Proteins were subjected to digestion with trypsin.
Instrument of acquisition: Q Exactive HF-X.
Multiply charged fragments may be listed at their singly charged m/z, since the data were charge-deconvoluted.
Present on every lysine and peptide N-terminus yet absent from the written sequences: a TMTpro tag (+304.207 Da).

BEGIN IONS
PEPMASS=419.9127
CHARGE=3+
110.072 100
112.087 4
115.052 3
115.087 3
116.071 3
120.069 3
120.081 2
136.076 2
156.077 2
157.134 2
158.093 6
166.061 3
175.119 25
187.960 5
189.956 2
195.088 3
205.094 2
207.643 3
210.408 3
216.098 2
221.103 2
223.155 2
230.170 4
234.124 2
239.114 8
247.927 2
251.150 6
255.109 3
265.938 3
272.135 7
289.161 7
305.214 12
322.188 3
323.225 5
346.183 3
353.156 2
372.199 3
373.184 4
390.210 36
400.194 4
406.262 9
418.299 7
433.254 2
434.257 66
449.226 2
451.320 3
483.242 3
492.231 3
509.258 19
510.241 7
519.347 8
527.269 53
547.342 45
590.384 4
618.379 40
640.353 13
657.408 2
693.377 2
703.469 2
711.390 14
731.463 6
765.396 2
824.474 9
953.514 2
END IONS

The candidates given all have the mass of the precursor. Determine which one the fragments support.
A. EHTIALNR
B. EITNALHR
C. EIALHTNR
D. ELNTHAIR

The answer is EIALHTNR, option C. Series b and y, matched ions: 4 for A, 5 for B, 11 for C and 5 for D.

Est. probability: 99%
Matched peaks: imm. H 110.072; imm. R-17 112.087; y(1)-17 158.093; y(1) 175.119; int TN 216.098; int HT-18 221.103; int LH-28 223.155; int HT 239.114; int LH 251.150; y(2)-17 272.135; y(2) 289.161; tag ion 305.214; int ALH 322.188; int HTN 353.156; y(3)-18 372.199; y(3)-17 373.184; y(3) 390.210; a(1) 406.262; b(1) 434.257; y(4)-18 509.258; y(4)-17 510.241; a(2) 519.347; y(4) 527.269; b(2) 547.342; a(3) 590.384; b(3) 618.379; y(5) 640.353; y(6)-18 693.377; a(4) 703.469; y(6) 711.390; b(4) 731.463; y(7) 824.474